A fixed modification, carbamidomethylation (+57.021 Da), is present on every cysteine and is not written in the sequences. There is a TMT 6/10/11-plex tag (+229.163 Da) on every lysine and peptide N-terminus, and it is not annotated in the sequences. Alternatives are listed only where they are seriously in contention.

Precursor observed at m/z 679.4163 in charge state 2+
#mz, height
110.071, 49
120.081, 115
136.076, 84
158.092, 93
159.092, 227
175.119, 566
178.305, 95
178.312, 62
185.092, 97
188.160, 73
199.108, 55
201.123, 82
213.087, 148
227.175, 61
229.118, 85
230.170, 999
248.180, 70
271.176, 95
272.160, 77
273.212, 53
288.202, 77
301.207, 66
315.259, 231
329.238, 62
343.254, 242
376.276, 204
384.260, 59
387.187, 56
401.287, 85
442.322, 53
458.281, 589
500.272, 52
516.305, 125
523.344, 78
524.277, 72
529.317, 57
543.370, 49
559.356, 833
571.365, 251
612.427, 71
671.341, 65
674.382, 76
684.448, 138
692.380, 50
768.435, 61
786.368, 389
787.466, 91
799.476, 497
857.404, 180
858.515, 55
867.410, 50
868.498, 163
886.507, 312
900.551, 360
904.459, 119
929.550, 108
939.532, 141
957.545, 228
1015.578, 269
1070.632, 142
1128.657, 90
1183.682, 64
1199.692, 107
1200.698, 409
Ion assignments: 175.119: y1+ +R | 288.202: y2+ +L | 401.287: y3+ +L | 559.356: y5+ +SA | 674.382: y6+ +D | 787.466: y7+ +L | 900.551: y8+ +I | 1015.578: y9+ +D | 343.254: b1+ +I | 458.281: b2+ +D | 571.365: b3+ +I | 684.448: b4+ +L | 799.476: b5+ +D | 886.507: b6+ +S | 957.545: b7+ +A | 1070.632: b8+ +L | 158.092: y1-NH3+ | 271.176: y2-NH3+ | 384.260: y3-NH3+ | 868.498: b6-H2O+ | 939.532: b7-H2O+ | 315.259: a1+ | 543.370: a3+ | 858.515: a6+ | 929.550: a7+ | 201.123: int(DI-CO) | 227.175: int(IL) | 229.118: int(DI) | 272.160: int(SAL) | 387.187: int(LDSA) | 230.170: cleaved tag
Possible identities: {"IDILDSALLR": "secure"}
Modifications: only the fixed ones; Chemical formula: C58[13C]4H109N14[15N]O18; Theoretical neutral mass: 1356.8180 Da; Precursor mass error: +0.1 ppm; Share of listed intensity explained: 67%; From protein: 26S proteasome regulatory subunit 8 (Psmc5, P62196); Location: 298-307; Organism: Mus musculus; Neutral mass: 1356.818 Da; Stretches of unproven order: none

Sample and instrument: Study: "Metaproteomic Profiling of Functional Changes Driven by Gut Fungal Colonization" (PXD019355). Sample: Mus musculus. Enzymatic digestion was performed using trypsin. Fragmentation by HCD; spectra measured on Orbitrap Fusion Lumos.